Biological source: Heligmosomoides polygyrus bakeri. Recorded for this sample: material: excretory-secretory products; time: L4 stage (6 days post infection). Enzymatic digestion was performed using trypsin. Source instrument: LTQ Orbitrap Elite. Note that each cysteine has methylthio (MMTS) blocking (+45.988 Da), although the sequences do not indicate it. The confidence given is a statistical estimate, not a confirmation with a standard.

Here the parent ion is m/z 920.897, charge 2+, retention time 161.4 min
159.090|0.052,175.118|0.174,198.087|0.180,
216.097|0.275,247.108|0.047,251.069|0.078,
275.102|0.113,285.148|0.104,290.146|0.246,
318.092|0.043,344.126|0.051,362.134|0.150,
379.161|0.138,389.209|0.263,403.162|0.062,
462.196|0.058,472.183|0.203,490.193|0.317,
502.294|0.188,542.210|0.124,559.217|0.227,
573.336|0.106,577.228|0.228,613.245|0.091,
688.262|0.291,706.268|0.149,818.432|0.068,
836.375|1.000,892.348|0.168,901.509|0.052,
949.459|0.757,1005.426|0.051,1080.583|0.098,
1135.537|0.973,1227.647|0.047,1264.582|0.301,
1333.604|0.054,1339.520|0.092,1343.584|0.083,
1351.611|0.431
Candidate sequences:
1. (-17.03)-QYSQSEWICNALVDR, 90%
Modified residues: cyclisation to pyroglutamate on the N-terminus | Chemical formula: C79H117N21O26S2 | Monoisotopic mass: 1839.7920 Da | Matched intensity: 87% | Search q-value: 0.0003 | Protein: Lysozyme-1 (lys-1, G3C8W1) | Location: 209-223 | Organism: Heligmosomoides polygyrus
What each peak is: y1 = 175.118; y2 = 290.146; y4 = 502.294; y5 = 573.336; y7 = 836.375; y8 = 949.459; y9 = 1135.537; y10 = 1264.582; y11 = 1351.611; b2 = 275.102; b3 = 362.134; b4 = 490.193; b5 = 577.228; b6 = 706.268; b7 = 892.348; b8 = 1005.426; b11 = 1339.520; y11-H2O = 1333.604; b3-H2O = 344.126; b4-H2O = 472.183; b5-H2O = 559.217; b6-H2O = 688.262; a2 = 247.108; a4 = 462.196; internal-SQ-H2O = 198.087; internal-SQ = 216.097; internal-YSQ = 379.161; internal-SEW = 403.162; imm W = 159.090